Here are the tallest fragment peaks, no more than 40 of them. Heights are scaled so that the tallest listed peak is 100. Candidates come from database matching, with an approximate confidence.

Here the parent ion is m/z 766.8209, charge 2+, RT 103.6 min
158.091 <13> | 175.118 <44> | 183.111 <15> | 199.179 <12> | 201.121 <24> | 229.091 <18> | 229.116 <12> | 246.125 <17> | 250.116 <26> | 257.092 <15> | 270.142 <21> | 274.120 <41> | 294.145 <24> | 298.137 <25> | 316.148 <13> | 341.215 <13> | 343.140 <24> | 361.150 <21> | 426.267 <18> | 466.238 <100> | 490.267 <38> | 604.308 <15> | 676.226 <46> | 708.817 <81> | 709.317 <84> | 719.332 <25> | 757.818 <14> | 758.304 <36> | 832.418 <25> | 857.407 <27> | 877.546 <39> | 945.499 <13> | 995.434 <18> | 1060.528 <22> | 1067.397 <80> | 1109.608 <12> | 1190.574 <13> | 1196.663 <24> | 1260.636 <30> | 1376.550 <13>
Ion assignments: -
Best hit: not identified

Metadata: The proteins underwent trypsin digestion. Instrument: Q Exactive; fragmentation: HCD.